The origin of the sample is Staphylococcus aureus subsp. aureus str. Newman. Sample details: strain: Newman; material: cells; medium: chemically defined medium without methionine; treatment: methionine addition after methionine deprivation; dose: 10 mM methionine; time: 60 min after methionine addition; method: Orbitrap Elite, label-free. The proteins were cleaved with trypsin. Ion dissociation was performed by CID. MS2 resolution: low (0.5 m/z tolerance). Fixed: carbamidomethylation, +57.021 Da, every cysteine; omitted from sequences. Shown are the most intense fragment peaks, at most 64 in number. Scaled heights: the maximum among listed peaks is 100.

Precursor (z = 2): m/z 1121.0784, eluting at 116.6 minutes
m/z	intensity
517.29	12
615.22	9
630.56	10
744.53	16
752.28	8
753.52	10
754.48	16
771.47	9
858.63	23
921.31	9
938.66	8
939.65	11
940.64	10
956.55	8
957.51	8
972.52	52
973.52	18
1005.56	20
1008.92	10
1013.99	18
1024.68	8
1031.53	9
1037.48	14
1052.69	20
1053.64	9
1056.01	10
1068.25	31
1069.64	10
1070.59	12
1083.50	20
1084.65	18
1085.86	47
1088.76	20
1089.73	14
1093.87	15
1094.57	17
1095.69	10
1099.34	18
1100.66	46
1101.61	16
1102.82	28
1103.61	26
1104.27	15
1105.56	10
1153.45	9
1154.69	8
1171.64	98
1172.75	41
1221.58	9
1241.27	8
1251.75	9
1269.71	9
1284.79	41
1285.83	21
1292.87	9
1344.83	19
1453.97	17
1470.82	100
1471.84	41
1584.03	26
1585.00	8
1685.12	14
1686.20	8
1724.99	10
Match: VDLNN(deam)TIGEIAQNNNLTQLR (55%) or VDLN(deam)NTIGEIAQNNNLTQLR (40%)
Positional isomers that this scan does not fully resolve.
Source protein: 2,3-bisphosphoglycerate-independent phosphoglycerate mutase (gpmI, P64269); Measured neutral mass: 2240.142 Da
Interpreted peaks (top candidate): [(517.29, "y4"), (630.56, "y5"), (744.53, "y6"), (858.63, "y7"), (972.52, "y8"), (1100.66, "y9"), (1171.64, "y10"), (1284.79, "y11"), (1470.82, "y13"), (1584.03, "y14"), (1685.12, "y15"), (771.47, "b7"), (1070.59, "b10"), (1269.71, "b12"), (1724.99, "b16"), (753.52, "b7-H2O"), (754.48, "b7-NH3"), (939.65, "b9-H2O"), (1052.69, "b10-H2O"), (1251.75, "b12-H2O"), (973.52, "y8 13C"), (1053.64, "b10-H2O 13C"), (1101.61, "y9 13C"), (1172.75, "y10 13C"), (1285.83, "y11 13C"), (1471.84, "y13 13C"), (1585.00, "y14 13C"), (1686.20, "y15 13C")]